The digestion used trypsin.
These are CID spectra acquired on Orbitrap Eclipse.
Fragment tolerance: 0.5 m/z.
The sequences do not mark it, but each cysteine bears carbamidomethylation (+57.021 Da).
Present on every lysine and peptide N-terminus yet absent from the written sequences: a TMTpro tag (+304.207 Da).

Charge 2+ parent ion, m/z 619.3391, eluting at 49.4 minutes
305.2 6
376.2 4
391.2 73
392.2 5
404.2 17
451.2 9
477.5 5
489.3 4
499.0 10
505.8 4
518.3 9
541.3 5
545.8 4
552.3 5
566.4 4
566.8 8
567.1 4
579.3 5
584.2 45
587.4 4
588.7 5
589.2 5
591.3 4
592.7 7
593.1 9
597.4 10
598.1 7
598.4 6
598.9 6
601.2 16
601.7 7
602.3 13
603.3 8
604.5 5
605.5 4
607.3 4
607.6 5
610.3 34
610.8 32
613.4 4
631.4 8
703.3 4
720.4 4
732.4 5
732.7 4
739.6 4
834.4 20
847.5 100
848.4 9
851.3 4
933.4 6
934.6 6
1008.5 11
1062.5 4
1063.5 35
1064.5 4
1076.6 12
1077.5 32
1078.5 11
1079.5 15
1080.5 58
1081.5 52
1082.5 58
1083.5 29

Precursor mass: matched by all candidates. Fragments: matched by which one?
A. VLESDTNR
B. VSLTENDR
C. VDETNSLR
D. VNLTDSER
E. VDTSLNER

The peptide is VNLTDSER (D). b and y ions with a match: 5 for A, 4 for B, 4 for C, 12 for D and 4 for E.

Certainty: high, 99%
Peak identities:
847.5,b5
391.2,y3
1063.5,b7
610.3,p-18^2
834.4,y7
404.2,b1
848.4,b5 isotope
518.3,b2
631.4,b3
934.6,b6
589.2,y5-18
732.4,b4
392.2,y3 isotope
1064.5,b7 isotope
613.4,b3-18
720.4,y6
376.2,a1
703.3,y6-17
607.3,y5